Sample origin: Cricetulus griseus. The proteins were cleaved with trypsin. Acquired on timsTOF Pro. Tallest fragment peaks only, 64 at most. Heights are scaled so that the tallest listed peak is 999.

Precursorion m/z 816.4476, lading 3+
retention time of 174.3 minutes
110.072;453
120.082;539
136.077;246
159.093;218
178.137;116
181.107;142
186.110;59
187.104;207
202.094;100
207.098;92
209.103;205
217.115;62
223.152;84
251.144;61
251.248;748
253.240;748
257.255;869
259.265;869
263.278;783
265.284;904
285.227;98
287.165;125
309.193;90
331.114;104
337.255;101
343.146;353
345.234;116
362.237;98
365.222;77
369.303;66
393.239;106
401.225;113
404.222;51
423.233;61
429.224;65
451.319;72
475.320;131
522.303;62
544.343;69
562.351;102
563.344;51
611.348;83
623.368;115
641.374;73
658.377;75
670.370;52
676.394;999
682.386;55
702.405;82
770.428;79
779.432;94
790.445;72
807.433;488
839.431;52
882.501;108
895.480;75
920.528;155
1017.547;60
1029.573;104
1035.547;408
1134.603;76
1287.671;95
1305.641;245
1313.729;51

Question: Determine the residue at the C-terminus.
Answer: Leucine or isoleucine, i.e. L/I.

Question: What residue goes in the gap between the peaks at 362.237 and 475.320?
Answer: Taking the difference yields 113.083, in agreement with leucine or isoleucine (L/I), residue mass 113.084.

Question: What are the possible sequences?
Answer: (tmtpro)-GISNMLDVNGLFSLAHITQL (very high)

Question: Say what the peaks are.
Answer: {"y_5": 611.348, "y_6": 682.386, "y_8": 882.501, "y_9": 1029.573, "y_12": 1313.729, "b_1": 362.237, "b_2": 475.320, "b_3": 562.351, "b_4": 676.394, "b_5": 807.433, "b_6": 920.528, "b_7": 1035.547, "b_8": 1134.603, "b_3-H2O": 544.343, "b_4-H2O": 658.377, "b_7-H2O": 1017.547, "b_10-H2O": 1287.671, "int(AHIT)": 423.233, "Imm-H": 110.072, "Imm-F": 120.082}

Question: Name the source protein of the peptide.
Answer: Ras suppressor protein 1 (Rsu1, G3HN65), residues 26 to 45.

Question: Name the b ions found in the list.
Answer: b1, b2, b3, b4, b5, b6, b7 and b8.

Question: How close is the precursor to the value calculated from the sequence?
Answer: Taking 816.4478 as the calculated m/z, the error equals -0.2 ppm.